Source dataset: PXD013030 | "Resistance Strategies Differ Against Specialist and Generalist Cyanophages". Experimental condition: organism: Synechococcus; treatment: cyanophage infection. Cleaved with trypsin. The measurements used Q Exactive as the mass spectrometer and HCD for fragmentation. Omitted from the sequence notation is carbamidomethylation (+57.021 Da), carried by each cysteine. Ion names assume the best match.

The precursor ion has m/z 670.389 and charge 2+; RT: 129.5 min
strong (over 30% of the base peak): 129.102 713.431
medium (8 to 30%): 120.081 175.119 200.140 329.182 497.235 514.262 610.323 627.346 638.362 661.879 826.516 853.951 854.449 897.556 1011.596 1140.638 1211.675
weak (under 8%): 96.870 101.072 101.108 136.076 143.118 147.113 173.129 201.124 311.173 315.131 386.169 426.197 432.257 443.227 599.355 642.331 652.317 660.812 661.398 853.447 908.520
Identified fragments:
- a1, 101.108
- int. LS-28, 173.129
- y1, 175.119
- b2, 200.140
- int. LS, 201.124
- b3-18, 311.173
- int. AEN, 315.131
- b3, 329.182
- int. AENA, 386.169
- b4-17, 426.197
- y4, 432.257
- b4, 443.227
- b5-17, 497.235
- b5, 514.262
- y6-17, 599.355
- b6-17, 610.323
- b6, 627.346
- parent-17^2, 661.879
- y7, 713.431
- y8, 826.516
- y9, 897.556
- b9, 908.520
- y10, 1011.596
- y11, 1140.638
- y12, 1211.675
Leading candidate: KAENALPAILSGR (firm)
PTMs: none
Formula: C58H102N18O18
Monoisotopic mass: 1338.7619 Da
Order taken from the database: P7-I9, L10-G12